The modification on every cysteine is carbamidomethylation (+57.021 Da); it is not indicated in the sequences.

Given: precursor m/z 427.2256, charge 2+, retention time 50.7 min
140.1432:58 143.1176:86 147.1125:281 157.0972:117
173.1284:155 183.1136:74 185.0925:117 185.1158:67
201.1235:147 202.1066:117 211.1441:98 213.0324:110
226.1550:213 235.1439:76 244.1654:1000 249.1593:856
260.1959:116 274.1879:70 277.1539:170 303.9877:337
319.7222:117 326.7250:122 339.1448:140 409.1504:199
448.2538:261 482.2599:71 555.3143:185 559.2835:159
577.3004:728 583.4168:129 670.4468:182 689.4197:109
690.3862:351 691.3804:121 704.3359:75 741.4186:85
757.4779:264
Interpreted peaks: 147.1125 (y1 +K) | 244.1654 (y2 +P) | 448.2538 (y4 +GF) | 577.3004 (y5 +E) | 690.3862 (y6 +L) | 277.1539 (b2 +YL) | 226.1550 (y2-H2O) | 559.2835 (y5-H2O) | 249.1593 (a2)
First choice: YLEGFPK - 0.99
Modified residues: none
Formula: C42H60N8O11
Calculated mass: 852.4382 Da
Share of listed intensity explained: 53%
Backbone bonds with an ion: 5 of 6
Species: Bos taurus
Stretches of unproven order: G4-F5

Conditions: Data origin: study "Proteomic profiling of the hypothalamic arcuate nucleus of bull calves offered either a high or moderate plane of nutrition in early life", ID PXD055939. Sample from Bos taurus. Sample conditions: material: hypothalamic arcuate nucleus. Digest: trypsin. These are HCD spectra acquired on Q Exactive HF.